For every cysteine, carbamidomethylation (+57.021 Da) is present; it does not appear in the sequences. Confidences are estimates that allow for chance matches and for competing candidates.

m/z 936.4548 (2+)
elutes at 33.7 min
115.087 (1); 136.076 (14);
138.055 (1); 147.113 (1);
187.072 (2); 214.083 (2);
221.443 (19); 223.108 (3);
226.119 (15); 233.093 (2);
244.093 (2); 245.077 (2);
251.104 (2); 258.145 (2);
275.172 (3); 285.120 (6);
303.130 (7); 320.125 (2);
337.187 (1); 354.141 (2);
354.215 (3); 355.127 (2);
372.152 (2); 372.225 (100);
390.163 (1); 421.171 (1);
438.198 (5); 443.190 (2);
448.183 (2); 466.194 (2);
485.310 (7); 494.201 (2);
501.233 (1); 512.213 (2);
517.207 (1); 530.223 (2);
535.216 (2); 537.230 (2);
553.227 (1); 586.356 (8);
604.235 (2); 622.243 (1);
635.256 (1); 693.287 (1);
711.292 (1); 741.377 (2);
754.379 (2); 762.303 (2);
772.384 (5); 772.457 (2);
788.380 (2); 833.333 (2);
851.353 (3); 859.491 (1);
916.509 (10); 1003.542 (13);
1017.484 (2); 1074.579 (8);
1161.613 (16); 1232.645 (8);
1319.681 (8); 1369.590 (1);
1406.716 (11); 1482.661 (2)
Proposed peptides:
#1 YSSGASSASASGSSVTIPQK: very strong
Modifications: none | Chemical formula: C77H126N22O32 | Mass error: +2.2 ppm | Source protein: AF4/FMR2 family member 4 (AFF4, Q9UHB7) | Location: 1069-1088 | Protein's organism: Homo sapiens | Observed mass: 1870.895 Da | Order taken from the database: Y1-S2, S3-A5, S14-V15
Assigned peaks:
* 372.225 = y3
* 1161.613 = y12
* 226.119 = int. PQ
* 136.076 = immonium Y
* 1003.542 = y10
* 1406.716 = y15
* 916.509 = y9
* 586.356 = y5
* 1074.579 = y11
* 1319.681 = y14
* 1232.645 = y13
* 303.130 = int. SSGA
* 485.310 = y4
* 438.198 = a5
* 223.108 = a2
* 275.172 = y2
* 851.353 = b10-H2O
* 354.215 = y3-H2O
* 233.093 = b2-H2O
* 448.183 = b5-H2O
* 466.194 = b5
* 320.125 = b3-H2O
* 535.216 = b6-H2O
* 772.457 = y7
* 251.104 = b2
* 258.145 = y2-NH3
* 1482.661 = b17-H2O
* 622.243 = b7-H2O
* 711.292 = b8
* 553.227 = b6
* 693.287 = b8-H2O
* 147.113 = y1
* 859.491 = y8
* 1369.590 = b16-H2O

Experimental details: Derived from Homo sapiens. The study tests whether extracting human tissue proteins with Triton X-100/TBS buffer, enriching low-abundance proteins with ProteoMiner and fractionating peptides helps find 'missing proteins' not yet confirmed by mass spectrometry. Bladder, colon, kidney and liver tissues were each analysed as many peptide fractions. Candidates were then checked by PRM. Sample conditions: material: bladder tissue; method: LC-MS/MS, Q Exactive HF. How were the ions fragmented? By HCD.